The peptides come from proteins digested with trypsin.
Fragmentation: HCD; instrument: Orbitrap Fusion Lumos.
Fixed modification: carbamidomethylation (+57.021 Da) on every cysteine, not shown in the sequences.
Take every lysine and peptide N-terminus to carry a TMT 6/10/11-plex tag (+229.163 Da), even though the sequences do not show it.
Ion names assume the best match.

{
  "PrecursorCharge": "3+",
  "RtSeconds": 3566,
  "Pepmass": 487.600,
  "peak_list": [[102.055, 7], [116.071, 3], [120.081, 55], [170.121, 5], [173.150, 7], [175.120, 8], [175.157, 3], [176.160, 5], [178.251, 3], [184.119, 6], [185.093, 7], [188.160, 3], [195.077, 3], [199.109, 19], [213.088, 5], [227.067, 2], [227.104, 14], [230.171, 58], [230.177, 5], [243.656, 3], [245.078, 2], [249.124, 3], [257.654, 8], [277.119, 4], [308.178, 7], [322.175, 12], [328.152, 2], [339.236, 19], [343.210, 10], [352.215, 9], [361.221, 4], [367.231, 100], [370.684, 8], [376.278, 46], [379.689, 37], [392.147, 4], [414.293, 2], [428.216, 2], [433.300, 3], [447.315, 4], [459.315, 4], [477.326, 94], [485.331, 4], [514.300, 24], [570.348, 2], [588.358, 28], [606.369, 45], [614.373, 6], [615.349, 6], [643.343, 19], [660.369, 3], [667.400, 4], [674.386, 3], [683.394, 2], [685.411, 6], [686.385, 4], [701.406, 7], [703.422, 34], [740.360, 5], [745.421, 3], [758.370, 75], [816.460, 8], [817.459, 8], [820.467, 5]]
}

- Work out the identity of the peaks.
  y1 376.278; y2 477.326; y3 606.369; y4 703.422; y4^2 352.215; b1 367.231; b1^2 184.119; b2 514.300; b2^2 257.654; b3 643.343; b3^2 322.175; b4 758.370; b4^2 379.689; b5^2 428.216; y2-H2O 459.315; y3-H2O 588.358; y4-H2O 685.411; y4-H2O^2 343.210; b4-H2O 740.360; b4-H2O^2 370.684; a1 339.236; a3 615.349; internal-DP-CO 185.093; internal-PE-CO 199.109; internal-DP 213.088; internal-ED-H2O 227.067; internal-PE 227.104; internal-ED 245.078; internal-FE-CO 249.124; internal-FE 277.119; internal-PET 328.152; internal-FED 392.147; Imm-E 102.055; Imm-F 120.081; intact tag 230.171

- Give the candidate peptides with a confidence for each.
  {"HFEDPETK": "99%"}

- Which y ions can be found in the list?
  y1, y2, y3 and y4.

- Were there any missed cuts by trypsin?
  None were missed.

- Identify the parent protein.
  Transposase IS116/IS110/IS902 family protein (Dhaf_1062, B8FRH0), residues 218 to 225.

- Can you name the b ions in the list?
  b1, b2, b3, b4 and b5.